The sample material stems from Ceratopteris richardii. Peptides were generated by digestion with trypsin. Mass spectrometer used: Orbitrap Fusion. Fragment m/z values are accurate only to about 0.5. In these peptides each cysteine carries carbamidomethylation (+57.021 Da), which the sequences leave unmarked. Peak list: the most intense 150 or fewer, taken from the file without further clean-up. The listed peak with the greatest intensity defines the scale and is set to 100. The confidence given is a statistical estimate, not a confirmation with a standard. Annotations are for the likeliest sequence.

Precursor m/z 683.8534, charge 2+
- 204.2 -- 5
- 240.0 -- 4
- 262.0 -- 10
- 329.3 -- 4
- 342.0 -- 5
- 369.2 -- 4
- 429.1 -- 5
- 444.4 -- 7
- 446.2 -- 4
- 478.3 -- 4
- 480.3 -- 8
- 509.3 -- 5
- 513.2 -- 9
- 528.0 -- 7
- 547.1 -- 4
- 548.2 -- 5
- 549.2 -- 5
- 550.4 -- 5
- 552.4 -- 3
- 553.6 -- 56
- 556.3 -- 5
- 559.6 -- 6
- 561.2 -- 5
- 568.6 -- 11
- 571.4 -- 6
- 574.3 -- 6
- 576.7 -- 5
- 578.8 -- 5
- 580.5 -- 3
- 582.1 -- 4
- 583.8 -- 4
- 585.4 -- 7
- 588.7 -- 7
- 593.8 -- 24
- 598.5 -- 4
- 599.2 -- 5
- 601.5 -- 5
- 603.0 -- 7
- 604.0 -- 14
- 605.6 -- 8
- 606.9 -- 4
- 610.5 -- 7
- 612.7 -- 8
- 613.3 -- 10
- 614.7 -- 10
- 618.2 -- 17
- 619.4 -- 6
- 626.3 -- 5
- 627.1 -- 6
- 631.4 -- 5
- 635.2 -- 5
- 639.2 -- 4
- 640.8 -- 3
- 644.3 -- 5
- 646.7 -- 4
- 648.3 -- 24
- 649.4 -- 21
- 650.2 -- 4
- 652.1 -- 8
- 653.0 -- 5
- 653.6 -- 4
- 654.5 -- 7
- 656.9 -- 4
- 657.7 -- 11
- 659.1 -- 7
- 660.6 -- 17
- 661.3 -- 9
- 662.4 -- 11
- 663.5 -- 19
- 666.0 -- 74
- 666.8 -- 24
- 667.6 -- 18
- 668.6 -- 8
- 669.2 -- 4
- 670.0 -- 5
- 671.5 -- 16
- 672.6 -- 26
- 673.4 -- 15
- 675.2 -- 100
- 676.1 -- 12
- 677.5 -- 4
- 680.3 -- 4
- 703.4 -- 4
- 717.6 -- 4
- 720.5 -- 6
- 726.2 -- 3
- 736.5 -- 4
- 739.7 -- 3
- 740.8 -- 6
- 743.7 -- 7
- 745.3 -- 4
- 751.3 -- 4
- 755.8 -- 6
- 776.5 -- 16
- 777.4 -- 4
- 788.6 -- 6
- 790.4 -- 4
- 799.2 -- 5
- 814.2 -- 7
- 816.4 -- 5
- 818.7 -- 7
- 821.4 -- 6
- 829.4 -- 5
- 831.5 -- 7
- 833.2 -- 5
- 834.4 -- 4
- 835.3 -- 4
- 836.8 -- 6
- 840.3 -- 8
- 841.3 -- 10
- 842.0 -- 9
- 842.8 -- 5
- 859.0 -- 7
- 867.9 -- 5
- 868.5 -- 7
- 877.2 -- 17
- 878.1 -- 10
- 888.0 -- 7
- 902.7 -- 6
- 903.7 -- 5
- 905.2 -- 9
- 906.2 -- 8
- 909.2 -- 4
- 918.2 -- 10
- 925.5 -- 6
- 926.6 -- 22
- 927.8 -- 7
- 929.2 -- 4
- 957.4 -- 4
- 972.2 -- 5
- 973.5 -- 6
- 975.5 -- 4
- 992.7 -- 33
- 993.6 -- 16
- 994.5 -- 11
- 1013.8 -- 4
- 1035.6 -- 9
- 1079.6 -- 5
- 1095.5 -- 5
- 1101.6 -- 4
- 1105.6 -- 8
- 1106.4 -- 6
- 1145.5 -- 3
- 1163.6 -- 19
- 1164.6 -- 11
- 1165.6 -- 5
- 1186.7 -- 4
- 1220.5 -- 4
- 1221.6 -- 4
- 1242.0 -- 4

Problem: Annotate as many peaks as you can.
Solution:
204.2: y2
262.0: b2
480.3: y4
553.6: y10++
574.3: b5-NH3
648.3: y6
675.2: prec-H2O++
776.5: y7
777.4: y7 M+1
816.4: b7
992.7: y9
993.6: y9 M+1
1105.6: y10
1163.6: b10
1164.6: b10 M+1

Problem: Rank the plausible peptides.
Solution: FNLSEKPAFEGK (0.99)